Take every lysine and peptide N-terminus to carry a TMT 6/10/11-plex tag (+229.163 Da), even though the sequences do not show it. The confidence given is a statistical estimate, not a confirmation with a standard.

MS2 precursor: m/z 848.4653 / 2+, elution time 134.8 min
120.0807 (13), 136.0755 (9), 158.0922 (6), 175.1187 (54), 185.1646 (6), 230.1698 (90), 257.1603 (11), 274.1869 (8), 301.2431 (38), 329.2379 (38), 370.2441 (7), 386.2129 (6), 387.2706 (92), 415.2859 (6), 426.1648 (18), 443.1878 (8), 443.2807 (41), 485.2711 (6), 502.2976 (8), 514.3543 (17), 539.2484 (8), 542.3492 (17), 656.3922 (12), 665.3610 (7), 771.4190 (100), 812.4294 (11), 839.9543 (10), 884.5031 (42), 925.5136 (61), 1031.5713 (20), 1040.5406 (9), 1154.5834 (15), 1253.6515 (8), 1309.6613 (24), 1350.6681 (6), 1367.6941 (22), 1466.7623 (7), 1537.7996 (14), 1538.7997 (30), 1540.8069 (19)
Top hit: VNVNDIFYDLVR [near certain, 99%]
Chemical formula: C75[13C]4H123N18[15N]O22
Precursor error: -2.0 ppm
Intensity explained: 91%
Species: Drosophila melanogaster
Precursor neutral mass: 1694.916 Da
Order not fixed by the main ion series: none
Interpreted peaks: 175.1187 [y_1], 274.1869 [y_2], 387.2706 [y_3], 502.2976 [y_4], 665.3610 [y_5], 812.4294 [y_6], 925.5136 [y_7], 1040.5406 [y_8], 1154.5834 [y_9], 1253.6515 [y_10], 1367.6941 [y_11], 329.2379 [b_1], 443.2807 [b_2], 542.3492 [b_3], 656.3922 [b_4], 771.4190 [b_5], 884.5031 [b_6], 1031.5713 [b_7], 1309.6613 [b_9], 158.0922 [y_1-NH3], 257.1603 [y_2-NH3], 370.2441 [y_3-NH3], 485.2711 [y_4-NH3], 1350.6681 [y_11-NH3], 301.2431 [a_1], 415.2859 [a_2], 514.3543 [a_3], 839.9543 [p-NH3++], 426.1648 [int(FYD)], 443.1878 [int(NVND)], 539.2484 [int(DIFY)], 120.0807 [immonium F], 136.0755 [immonium Y], 230.1698 [tag ion]

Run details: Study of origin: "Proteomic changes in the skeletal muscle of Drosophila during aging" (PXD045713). The sample was taken from Drosophila melanogaster. Sample details: run type: fraction series; strain: w1118; material: thorax (skeletal muscle), male; mixed conditions: age 1 week and 8 weeks; fraction: 2. The digesting enzyme was trypsin. MS/MS on Orbitrap Fusion, fragmentation by HCD.